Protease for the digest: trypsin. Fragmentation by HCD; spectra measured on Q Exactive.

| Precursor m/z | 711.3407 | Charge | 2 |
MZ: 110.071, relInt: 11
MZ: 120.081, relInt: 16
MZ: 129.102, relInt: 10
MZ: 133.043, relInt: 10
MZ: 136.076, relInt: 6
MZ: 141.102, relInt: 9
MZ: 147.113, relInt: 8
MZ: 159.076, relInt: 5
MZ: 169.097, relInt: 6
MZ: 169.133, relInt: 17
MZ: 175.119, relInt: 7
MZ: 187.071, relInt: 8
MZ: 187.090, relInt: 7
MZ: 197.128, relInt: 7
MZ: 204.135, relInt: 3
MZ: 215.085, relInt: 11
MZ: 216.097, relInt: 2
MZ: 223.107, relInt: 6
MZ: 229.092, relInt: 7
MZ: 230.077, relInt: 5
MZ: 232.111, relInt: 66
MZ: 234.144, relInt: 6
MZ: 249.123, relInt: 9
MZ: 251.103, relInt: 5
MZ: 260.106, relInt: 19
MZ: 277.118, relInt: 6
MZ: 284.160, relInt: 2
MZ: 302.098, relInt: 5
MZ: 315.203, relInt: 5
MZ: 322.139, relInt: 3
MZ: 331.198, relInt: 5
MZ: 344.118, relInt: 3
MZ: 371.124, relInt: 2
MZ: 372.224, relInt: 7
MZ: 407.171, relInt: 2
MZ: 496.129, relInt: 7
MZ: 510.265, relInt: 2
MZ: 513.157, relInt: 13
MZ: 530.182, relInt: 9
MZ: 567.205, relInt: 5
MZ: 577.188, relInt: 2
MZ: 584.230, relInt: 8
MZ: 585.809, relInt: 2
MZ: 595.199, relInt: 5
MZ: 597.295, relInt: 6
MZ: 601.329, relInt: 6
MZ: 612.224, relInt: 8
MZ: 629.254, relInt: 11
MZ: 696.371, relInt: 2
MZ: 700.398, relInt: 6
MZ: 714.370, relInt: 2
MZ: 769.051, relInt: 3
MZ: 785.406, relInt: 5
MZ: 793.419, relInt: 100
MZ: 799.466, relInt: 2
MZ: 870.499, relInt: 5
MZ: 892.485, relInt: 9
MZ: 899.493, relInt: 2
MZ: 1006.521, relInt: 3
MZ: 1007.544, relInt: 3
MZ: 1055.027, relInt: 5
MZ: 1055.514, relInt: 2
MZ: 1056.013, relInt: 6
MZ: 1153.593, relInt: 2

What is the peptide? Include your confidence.
DADNNVPVSATYR (strong, 90%)

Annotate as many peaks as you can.
  793.419 y7
  513.157 b5-NH3
  629.254 b6
  530.182 b5
  892.485 y8
  187.071 b2
  612.224 b6-NH3
  175.119 y1
  597.295 y5
  136.076 immonium Y
  159.076 a2
  302.098 b3
  1006.521 y9
  344.118 DNN internal
  284.160 PVS internal
  510.265 y4
  696.371 y6

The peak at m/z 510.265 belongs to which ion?
The signal at m/z 510.265 corresponds to y4, namely the last 4 residues (ATYR), charge 1+.

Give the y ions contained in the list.
y1, y4, y5, y6, y7, y8 and y9.